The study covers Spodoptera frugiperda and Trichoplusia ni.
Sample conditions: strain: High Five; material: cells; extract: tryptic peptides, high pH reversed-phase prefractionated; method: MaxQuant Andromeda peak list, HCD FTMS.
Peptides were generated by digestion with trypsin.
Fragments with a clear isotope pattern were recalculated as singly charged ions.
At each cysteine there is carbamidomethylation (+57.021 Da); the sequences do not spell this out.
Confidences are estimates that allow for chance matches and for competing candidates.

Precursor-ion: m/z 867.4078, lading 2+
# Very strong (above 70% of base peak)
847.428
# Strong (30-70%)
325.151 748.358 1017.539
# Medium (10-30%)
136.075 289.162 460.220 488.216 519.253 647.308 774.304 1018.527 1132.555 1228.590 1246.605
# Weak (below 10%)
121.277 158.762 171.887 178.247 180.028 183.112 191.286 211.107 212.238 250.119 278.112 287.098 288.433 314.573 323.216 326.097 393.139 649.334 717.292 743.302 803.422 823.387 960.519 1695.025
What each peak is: y2 +NR = 289.162 | y4 +TE = 519.253 | y5 +Q = 647.308 | y6 +T = 748.358 | y7 +V = 847.428 | y8 +I = 960.519 | y9 +G = 1017.539 | y10 +D = 1132.555 | y11 +N = 1246.605 | b2 +[Gln->pyro-Glu]-QV = 211.107 | b3 +N = 325.151 | b4 +Y = 488.216 | b6 +ND = 717.292 | b7 +G = 774.304 | y11-H2O = 1228.590 | a2 = 183.112 | a4 = 460.220 | int(NY-CO) = 250.119 | int(NY) = 278.112 | int(NDG) = 287.098 | int(YND) = 393.139 | imm(Y) = 136.075
Potential peptides:
  [Gln->pyro-Glu]-QVNYNDGIVTQTENR (confident)
Monoisotopic mass: 1732.8016 Da; Precursor mass error: -0.3 ppm; Bonds covered: 11 of 14; Species: Trichoplusia ni; Observed mass: 1732.801 Da; Stretches of unproven order: Q1-V2, T12-E13, N14-R15